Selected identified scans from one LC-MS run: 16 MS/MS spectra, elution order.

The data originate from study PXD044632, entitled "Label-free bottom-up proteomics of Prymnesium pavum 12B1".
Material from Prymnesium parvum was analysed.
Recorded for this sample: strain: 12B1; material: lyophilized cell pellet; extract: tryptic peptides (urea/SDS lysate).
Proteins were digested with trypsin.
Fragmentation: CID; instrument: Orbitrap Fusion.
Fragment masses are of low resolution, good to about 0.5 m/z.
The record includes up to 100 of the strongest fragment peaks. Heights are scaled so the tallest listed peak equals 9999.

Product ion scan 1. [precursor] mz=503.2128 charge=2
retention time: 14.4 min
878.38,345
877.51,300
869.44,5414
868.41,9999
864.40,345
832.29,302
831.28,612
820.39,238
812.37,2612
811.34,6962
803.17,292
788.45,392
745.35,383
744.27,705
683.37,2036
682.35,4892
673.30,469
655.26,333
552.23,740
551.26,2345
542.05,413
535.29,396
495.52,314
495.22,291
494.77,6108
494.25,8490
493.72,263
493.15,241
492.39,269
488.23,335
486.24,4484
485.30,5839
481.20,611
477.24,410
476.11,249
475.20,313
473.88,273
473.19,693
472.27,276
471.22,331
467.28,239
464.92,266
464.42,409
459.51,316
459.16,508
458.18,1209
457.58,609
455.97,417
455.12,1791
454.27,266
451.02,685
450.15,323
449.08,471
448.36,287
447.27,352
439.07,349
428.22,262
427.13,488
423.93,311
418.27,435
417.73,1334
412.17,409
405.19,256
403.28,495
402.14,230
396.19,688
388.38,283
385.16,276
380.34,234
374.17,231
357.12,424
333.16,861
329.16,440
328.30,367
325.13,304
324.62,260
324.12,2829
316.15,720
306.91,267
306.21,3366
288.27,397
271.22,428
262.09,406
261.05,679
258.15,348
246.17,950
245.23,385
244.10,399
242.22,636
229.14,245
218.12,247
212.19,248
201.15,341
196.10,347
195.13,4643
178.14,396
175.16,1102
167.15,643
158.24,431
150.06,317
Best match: HGEMSMASR (secure)
Ion assignments: [(175.16, "y1"), (333.16, "y3"), (551.26, "y5"), (682.35, "y6"), (811.34, "y7"), (868.41, "y8"), (195.13, "b2"), (324.12, "b3"), (455.12, "b4"), (673.30, "b6"), (744.27, "b7"), (831.28, "b8"), (244.10, "y2-18"), (316.15, "y3-17"), (306.21, "b3-18"), (655.26, "b6-18"), (167.15, "a2"), (494.25, "parent-18^2"), (455.97, "b4 13C"), (552.23, "y5 13C"), (683.37, "y6 13C"), (745.35, "b7 13C"), (812.37, "y7 13C"), (832.29, "b8 13C"), (869.44, "y8 13C")]

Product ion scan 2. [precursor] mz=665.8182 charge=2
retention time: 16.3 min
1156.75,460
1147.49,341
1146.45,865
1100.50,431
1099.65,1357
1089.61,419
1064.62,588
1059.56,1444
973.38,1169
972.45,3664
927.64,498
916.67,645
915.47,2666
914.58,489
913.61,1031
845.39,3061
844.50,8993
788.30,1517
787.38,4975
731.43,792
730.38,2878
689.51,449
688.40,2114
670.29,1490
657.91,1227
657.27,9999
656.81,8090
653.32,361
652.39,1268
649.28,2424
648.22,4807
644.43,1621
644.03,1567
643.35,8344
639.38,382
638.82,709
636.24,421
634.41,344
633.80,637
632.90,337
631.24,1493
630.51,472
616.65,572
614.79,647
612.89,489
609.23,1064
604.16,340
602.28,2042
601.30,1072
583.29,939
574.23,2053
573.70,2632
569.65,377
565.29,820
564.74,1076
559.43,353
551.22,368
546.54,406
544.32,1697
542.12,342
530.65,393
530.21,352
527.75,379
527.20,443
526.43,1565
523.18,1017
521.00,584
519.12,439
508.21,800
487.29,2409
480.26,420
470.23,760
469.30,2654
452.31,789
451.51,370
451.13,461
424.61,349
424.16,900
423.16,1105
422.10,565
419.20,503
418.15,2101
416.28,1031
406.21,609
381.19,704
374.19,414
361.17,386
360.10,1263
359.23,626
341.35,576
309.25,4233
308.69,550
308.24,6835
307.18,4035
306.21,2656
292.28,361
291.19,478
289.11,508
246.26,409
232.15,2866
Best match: LASSGAGGSPQGEGR (secure)
Ion assignments: [(232.15, "y2"), (361.17, "y3"), (418.15, "y4"), (643.35, "y6"), (730.38, "y7"), (787.38, "y8"), (844.50, "y9"), (915.47, "y10"), (972.45, "y11"), (1059.56, "y12"), (1146.45, "y13"), (573.70, "y13^2"), (609.23, "y14^2"), (359.23, "b4"), (416.28, "b5"), (487.29, "b6"), (544.32, "b7"), (601.30, "b8"), (688.40, "b9"), (913.61, "b11"), (1099.65, "b13"), (341.35, "b4-18"), (469.30, "b6-18"), (583.29, "b8-18"), (670.29, "b9-18"), (657.27, "parent-18^2"), (419.20, "y4 13C"), (470.23, "b6-18 13C"), (689.51, "b9 13C"), (731.43, "y7 13C"), (788.30, "y8 13C"), (845.39, "y9 13C"), (914.58, "b11 13C"), (916.67, "y10 13C"), (973.38, "y11 13C"), (1100.50, "b13 13C"), (1147.49, "y13 13C")]

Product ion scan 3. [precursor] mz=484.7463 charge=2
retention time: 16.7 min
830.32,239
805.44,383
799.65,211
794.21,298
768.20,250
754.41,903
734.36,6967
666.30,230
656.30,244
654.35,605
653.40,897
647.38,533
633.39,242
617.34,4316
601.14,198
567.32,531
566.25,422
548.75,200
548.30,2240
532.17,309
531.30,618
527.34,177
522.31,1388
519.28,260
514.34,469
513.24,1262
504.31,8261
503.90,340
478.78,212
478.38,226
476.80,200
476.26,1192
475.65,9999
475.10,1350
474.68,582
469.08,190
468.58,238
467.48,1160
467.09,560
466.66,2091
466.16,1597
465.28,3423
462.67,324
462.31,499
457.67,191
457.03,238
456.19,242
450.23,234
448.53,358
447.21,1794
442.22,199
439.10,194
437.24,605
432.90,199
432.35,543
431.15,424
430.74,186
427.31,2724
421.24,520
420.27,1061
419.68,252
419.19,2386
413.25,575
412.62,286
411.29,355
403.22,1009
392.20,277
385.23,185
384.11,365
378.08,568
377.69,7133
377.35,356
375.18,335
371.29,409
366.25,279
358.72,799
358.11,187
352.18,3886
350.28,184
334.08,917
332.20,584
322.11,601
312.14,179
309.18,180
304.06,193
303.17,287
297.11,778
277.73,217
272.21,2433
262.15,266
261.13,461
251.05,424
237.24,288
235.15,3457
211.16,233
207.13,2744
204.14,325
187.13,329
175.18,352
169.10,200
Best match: DVHLGGSGAR (secure)
Ion assignments: [(175.18, "y1"), (303.17, "y3"), (504.31, "y6"), (617.34, "y7"), (754.41, "y8"), (377.69, "y8^2"), (427.31, "y9^2"), (352.18, "b3"), (465.28, "b4"), (522.31, "b5"), (666.30, "b7"), (334.08, "b3-18"), (187.13, "a2"), (437.24, "a4"), (447.21, "y5 or b4-18"), (475.65, "parent-18^2")]

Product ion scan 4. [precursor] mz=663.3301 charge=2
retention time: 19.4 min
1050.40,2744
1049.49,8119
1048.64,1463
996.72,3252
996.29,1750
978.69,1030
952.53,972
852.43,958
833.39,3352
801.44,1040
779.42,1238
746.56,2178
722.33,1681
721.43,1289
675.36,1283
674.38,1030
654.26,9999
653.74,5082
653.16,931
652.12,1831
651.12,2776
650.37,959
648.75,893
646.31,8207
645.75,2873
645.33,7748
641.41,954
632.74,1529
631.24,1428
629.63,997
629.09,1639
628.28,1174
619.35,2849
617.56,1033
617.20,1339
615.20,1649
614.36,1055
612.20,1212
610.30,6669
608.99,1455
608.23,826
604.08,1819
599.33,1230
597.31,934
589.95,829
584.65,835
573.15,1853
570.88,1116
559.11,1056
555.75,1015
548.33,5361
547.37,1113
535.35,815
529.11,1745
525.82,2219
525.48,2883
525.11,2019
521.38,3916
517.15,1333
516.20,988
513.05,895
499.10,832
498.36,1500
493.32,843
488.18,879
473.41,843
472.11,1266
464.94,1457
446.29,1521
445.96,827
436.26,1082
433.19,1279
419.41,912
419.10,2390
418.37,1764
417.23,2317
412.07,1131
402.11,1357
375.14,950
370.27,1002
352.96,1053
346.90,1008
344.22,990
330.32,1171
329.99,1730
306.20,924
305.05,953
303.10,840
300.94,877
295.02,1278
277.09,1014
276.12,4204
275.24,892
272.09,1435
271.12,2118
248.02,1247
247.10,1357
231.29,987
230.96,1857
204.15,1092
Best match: TEVYSAKEEAAK (secure)
Ion assignments: [(547.37, "y5"), (675.36, "y6"), (746.56, "y7"), (833.39, "y8"), (996.72, "y9"), (548.33, "y10^2"), (230.96, "b2"), (329.99, "b3"), (493.32, "b4"), (651.12, "b6"), (779.42, "b7"), (271.12, "y3-18"), (654.26, "parent-18^2")]

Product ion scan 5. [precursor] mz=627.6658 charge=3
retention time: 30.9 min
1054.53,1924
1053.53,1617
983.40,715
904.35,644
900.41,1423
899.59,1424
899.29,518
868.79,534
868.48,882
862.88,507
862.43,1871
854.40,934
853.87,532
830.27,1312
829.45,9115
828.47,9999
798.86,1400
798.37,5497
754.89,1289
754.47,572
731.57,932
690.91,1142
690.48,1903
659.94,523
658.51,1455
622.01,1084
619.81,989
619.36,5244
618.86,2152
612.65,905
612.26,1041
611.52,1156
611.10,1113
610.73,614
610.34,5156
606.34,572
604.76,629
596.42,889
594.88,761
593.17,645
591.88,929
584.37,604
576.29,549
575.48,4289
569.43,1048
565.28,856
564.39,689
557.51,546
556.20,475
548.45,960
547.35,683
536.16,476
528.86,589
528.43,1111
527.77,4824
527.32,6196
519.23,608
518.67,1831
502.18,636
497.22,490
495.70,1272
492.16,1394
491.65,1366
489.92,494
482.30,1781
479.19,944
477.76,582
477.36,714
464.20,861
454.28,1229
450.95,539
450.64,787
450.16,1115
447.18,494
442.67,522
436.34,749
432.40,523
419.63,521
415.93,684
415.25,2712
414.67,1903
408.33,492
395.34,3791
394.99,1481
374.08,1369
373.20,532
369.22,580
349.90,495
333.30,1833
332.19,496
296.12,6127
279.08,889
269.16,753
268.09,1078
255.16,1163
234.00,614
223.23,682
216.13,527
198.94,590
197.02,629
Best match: ASQSQRPQVAPLQSQGAK (secure)
Ion assignments: [(731.57, "y7"), (828.47, "y8"), (899.59, "y9"), (450.16, "y9^2"), (690.48, "y13^2"), (754.89, "y14^2"), (798.37, "y15^2"), (862.43, "y16^2"), (374.08, "b4"), (502.18, "b5"), (658.51, "b6"), (492.16, "b9^2"), (1053.53, "b10"), (527.32, "b10^2"), (575.48, "y16^3 or b11^2"), (622.01, "parent-18^3")]

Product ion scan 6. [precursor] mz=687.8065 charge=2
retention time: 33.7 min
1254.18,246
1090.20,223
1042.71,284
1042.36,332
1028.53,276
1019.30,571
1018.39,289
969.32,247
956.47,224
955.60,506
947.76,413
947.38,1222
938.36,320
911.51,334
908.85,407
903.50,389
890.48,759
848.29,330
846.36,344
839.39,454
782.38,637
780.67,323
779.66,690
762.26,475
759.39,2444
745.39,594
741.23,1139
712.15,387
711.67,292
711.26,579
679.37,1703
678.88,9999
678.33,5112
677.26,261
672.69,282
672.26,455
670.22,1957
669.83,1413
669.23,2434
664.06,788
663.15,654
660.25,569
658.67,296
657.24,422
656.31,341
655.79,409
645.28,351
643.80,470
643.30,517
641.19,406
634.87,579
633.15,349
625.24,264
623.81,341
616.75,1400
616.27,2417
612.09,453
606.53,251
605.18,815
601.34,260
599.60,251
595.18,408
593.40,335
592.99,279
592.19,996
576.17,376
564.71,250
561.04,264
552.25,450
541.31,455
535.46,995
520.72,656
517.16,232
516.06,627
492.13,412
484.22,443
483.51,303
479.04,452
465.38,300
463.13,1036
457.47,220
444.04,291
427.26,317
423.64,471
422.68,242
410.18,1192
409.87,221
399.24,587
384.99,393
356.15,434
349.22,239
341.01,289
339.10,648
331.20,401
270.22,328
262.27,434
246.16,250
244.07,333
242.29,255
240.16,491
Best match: DLDQGTEPGESAR (secure)
Ion assignments: [(246.16, "y2"), (616.27, "y6"), (745.39, "y7"), (846.36, "y8"), (903.50, "y9"), (759.39, "b7"), (1042.36, "b10"), (741.23, "b7-18"), (839.39, "b8-17"), (678.88, "parent-18^2")]

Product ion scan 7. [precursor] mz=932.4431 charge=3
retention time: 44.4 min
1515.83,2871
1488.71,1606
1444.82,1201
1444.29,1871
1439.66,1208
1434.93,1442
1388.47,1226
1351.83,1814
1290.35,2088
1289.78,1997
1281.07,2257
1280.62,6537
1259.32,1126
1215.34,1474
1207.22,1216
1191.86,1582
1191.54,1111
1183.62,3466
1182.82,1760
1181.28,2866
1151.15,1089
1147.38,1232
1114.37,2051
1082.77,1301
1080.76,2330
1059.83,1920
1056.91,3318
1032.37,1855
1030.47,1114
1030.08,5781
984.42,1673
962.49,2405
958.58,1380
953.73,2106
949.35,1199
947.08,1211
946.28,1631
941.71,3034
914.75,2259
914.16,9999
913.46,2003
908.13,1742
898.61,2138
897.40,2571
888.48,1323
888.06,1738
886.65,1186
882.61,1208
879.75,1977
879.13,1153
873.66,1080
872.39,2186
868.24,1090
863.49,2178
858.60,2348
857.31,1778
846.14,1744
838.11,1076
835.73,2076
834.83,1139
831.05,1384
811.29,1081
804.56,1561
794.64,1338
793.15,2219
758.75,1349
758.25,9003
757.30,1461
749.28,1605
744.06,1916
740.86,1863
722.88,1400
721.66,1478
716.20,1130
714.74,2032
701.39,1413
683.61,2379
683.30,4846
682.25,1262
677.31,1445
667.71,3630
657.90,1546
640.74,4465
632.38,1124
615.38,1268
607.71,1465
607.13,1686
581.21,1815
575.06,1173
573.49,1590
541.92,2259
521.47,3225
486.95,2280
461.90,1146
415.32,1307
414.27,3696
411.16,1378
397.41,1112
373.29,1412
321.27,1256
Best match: SSYSAASHQTPAAGQAPTPSSQPTAPAAR (probable)
Ion assignments: [(414.27, "y4"), (683.30, "y7"), (811.29, "y8"), (1082.77, "y11"), (1183.62, "y12"), (1280.62, "y13"), (640.74, "y13^2"), (1351.83, "y14"), (804.56, "y17^2"), (888.48, "y19^2"), (1515.83, "b16"), (758.25, "b16^2"), (857.31, "b18^2"), (1056.91, "b22^2"), (1191.86, "b25^2"), (415.32, "y4 13C")]

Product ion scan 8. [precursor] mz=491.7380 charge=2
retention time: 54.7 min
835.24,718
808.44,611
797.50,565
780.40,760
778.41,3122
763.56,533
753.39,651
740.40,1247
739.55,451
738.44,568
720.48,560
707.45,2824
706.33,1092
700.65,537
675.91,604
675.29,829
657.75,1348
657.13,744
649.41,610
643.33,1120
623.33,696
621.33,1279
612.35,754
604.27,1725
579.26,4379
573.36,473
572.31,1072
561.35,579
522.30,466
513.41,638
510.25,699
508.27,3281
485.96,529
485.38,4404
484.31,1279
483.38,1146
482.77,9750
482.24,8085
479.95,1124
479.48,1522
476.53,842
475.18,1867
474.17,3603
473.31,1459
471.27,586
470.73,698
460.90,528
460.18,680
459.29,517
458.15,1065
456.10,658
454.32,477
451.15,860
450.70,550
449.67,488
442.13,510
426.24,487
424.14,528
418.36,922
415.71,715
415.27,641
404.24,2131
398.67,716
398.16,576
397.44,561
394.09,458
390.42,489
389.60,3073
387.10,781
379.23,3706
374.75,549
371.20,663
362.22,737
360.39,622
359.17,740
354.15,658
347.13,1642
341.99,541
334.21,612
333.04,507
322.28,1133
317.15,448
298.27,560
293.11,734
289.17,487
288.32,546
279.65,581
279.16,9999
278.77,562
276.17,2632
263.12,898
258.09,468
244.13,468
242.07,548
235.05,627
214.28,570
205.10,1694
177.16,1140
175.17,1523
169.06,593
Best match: GFAQAEGFR (secure)
Ion assignments: [(175.17, "y1"), (322.28, "y2"), (379.23, "y3"), (508.27, "y4"), (579.26, "y5"), (707.45, "y6"), (778.41, "y7"), (389.60, "y7^2"), (205.10, "b2"), (276.17, "b3"), (404.24, "b4"), (604.27, "b6"), (808.44, "b8"), (362.22, "y3-17"), (258.09, "b3-18"), (458.15, "b5-17"), (643.33, "b7-18"), (177.16, "a2"), (482.77, "parent-18^2")]

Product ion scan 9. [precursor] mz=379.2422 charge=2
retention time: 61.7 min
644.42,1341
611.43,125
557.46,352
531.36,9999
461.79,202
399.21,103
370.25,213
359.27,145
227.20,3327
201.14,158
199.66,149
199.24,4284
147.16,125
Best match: LLGDIVK (probable)
Ion assignments: [(147.16, "y1"), (359.27, "y3"), (531.36, "y5"), (644.42, "y6"), (227.20, "b2"), (399.21, "b4"), (611.43, "b6"), (199.24, "a2"), (370.25, "parent-18^2")]

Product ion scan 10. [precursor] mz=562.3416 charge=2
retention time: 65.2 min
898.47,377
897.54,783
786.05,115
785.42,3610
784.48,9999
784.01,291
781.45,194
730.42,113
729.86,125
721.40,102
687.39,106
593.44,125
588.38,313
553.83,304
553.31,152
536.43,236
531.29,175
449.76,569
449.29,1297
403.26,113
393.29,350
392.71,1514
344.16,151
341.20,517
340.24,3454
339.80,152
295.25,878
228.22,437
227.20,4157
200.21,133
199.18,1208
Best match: LLIPVGGAGAQK (secure)
Ion assignments: [(403.26, "y4"), (588.38, "y7"), (784.48, "y9"), (392.71, "y9^2"), (897.54, "y10"), (449.29, "y10^2"), (227.20, "b2"), (340.24, "b3"), (536.43, "b5"), (593.44, "b6"), (199.18, "a2"), (785.42, "y9 13C"), (898.47, "y10 13C")]

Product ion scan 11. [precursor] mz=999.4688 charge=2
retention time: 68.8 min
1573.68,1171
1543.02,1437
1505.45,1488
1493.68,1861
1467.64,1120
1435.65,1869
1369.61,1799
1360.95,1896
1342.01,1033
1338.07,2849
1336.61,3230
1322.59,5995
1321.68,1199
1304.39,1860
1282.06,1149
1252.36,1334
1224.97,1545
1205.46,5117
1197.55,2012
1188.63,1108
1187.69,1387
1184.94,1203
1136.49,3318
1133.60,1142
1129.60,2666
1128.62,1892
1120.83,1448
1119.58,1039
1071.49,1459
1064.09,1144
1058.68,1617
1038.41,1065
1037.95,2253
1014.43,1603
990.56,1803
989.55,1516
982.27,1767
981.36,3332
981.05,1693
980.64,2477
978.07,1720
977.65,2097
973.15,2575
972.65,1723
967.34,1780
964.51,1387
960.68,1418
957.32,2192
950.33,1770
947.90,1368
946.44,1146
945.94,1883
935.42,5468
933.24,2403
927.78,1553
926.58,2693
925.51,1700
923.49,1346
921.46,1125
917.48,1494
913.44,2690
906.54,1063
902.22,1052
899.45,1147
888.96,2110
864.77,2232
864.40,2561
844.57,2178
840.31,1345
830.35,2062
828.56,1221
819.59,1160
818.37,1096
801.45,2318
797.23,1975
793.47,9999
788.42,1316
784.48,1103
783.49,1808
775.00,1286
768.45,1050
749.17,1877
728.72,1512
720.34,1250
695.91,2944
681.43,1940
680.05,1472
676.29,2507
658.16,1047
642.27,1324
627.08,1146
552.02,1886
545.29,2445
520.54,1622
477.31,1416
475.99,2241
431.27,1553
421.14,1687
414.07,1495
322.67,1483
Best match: EAC[+57.0215]AMLGESNAAPELHAVK (secure)
Ion assignments: [(793.47, "y7"), (864.40, "y8"), (935.42, "y9"), (1136.49, "y11"), (1322.59, "y13"), (1435.65, "y14"), (819.59, "y16^2"), (899.45, "y17^2"), (676.29, "b6"), (1205.46, "b12"), (414.07, "b4-18"), (658.16, "b6-18"), (990.56, "parent-18^2")]

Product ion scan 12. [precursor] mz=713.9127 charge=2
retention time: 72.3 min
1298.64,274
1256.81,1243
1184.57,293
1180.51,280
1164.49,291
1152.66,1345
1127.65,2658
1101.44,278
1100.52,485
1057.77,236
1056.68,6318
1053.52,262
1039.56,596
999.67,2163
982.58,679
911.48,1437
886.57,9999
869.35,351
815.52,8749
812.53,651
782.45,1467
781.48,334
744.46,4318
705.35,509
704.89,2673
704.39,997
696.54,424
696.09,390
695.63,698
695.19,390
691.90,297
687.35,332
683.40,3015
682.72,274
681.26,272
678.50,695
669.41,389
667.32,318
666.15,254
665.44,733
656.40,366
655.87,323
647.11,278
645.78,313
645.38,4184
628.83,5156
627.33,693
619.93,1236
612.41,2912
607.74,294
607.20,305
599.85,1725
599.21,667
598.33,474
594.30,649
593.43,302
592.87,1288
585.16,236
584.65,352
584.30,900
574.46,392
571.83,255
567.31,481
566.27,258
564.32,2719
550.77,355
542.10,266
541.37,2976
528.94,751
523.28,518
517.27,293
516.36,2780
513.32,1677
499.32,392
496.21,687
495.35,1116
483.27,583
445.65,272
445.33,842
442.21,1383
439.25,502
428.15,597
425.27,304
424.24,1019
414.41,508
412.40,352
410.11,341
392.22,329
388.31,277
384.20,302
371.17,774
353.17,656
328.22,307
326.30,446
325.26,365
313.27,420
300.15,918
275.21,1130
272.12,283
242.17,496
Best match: AVEAGLAAVEAGIKK (secure)
Ion assignments: [(275.21, "y2"), (388.31, "y3"), (445.33, "y4"), (516.36, "y5"), (645.38, "y6"), (744.46, "y7"), (815.52, "y8"), (886.57, "y9"), (999.67, "y10"), (1056.68, "y11"), (1127.65, "y12"), (564.32, "y12^2"), (1256.81, "y13"), (628.83, "y13^2"), (300.15, "b3"), (371.17, "b4"), (428.15, "b5"), (541.37, "b6"), (612.41, "b7"), (683.40, "b8"), (782.45, "b9"), (911.48, "b10"), (1039.56, "b12"), (1152.66, "b13"), (499.32, "y5-17"), (619.93, "y13-18^2"), (353.17, "b4-18"), (523.28, "b6-18"), (594.30, "b7-18"), (665.44, "b8-18"), (272.12, "a3"), (513.32, "a6"), (704.89, "parent-18^2"), (517.27, "y5 13C"), (1057.77, "y11 13C")]

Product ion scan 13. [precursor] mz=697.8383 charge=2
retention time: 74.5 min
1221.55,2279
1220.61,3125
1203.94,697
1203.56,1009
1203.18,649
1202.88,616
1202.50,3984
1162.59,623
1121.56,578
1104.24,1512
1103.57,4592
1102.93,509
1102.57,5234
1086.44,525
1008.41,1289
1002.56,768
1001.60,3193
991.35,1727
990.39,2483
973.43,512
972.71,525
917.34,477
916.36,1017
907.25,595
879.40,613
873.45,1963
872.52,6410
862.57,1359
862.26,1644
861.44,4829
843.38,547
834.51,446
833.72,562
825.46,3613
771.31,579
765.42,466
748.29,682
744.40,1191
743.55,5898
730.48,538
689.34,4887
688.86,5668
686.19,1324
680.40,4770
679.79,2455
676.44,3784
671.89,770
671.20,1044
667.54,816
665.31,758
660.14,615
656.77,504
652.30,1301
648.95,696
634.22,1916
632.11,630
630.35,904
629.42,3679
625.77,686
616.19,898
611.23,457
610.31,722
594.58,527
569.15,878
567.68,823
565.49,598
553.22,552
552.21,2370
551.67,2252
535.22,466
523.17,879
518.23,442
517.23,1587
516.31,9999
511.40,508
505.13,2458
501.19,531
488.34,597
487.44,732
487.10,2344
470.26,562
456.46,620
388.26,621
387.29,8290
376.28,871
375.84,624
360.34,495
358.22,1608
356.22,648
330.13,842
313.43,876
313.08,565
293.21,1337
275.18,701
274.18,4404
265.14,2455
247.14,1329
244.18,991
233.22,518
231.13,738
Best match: EYTEENLELVR (secure)
Ion assignments: [(274.18, "y2"), (387.29, "y3"), (516.31, "y4"), (629.42, "y5"), (743.55, "y6"), (872.52, "y7"), (1001.60, "y8"), (1102.57, "y9"), (293.21, "b2"), (523.17, "b4"), (652.30, "b5"), (879.40, "b7"), (1008.41, "b8"), (1121.56, "b9"), (1220.61, "b10"), (376.28, "b3-18"), (505.13, "b4-18"), (634.22, "b5-18"), (748.29, "b6-18"), (990.39, "b8-18"), (265.14, "a2"), (688.86, "parent-18^2"), (388.26, "y3 13C"), (517.23, "y4 13C"), (630.35, "y5 13C"), (744.40, "y6 13C"), (873.45, "y7 13C"), (991.35, "b8-18 13C"), (1002.56, "y8 13C"), (1221.55, "b10 13C")]

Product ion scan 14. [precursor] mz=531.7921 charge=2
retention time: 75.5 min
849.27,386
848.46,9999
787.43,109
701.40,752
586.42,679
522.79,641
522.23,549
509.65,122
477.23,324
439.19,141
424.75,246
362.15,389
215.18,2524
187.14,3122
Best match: TIFDPVGSVK (probable)
Ion assignments: [(586.42, "y6"), (701.40, "y7"), (848.46, "y8"), (424.75, "y8^2"), (215.18, "b2"), (362.15, "b3"), (477.23, "b4"), (187.14, "a2"), (522.79, "parent-18^2"), (849.27, "y8 13C")]

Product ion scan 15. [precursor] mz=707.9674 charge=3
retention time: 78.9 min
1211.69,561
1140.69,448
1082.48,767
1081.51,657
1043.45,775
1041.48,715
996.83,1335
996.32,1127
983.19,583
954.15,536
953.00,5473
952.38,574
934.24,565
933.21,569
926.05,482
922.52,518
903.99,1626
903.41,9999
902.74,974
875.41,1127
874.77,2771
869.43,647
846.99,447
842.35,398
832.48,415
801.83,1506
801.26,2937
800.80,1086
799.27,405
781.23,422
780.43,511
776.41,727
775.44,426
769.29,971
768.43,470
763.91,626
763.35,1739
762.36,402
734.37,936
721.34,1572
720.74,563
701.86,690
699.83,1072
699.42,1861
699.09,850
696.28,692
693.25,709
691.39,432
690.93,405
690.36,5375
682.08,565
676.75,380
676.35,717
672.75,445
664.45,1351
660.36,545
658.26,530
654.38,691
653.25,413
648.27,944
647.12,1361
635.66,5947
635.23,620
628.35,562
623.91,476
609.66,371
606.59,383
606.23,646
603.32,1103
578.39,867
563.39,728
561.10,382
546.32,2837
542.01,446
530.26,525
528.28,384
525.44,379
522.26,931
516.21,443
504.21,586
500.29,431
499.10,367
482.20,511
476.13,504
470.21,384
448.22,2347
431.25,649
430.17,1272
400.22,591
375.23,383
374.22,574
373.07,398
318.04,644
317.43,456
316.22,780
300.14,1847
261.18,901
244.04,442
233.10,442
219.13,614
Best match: MSVGFC[+57.0215]GNSTC[+57.0215]MQEVMKR (probable)
Ion assignments: [(1081.51, "y8"), (801.26, "y13^2"), (874.77, "y14^2"), (902.74, "y15^2"), (996.32, "y17^2"), (219.13, "b2"), (318.04, "b3"), (522.26, "b5"), (1041.48, "b10"), (300.14, "b3-18"), (635.66, "y10^2 or y16^3"), (664.45, "y17^3 or b6-18")]

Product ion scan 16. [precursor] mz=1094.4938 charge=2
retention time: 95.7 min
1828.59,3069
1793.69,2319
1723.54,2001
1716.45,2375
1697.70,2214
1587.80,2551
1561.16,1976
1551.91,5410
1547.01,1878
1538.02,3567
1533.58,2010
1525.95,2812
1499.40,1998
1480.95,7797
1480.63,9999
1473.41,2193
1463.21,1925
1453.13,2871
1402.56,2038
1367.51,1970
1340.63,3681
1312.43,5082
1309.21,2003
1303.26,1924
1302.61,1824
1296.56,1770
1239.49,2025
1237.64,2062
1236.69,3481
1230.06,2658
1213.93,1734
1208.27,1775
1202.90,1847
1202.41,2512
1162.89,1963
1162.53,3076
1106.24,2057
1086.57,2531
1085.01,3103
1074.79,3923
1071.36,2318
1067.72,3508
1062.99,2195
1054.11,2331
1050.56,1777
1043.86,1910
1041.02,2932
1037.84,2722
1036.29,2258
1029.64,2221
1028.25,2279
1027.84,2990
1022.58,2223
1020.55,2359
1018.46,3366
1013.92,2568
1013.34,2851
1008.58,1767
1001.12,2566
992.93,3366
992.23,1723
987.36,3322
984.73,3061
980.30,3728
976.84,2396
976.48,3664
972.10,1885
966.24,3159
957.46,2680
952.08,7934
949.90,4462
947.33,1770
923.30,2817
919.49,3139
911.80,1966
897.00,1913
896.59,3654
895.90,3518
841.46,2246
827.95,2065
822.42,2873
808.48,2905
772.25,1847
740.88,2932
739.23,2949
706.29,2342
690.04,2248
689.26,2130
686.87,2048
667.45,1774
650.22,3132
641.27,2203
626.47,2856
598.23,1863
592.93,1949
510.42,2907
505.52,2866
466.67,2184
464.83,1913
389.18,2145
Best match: LDGM[+15.9949]GFAPFGEVEGDGM[+15.9949]TVVK (secure)
Ion assignments: [(650.22, "y6"), (822.42, "y8"), (1050.56, "y10"), (1236.69, "y12"), (1480.63, "y14"), (740.88, "y14^2"), (1551.91, "y15"), (952.08, "y18^2"), (980.30, "y19^2"), (1085.01, "parent-18^2")]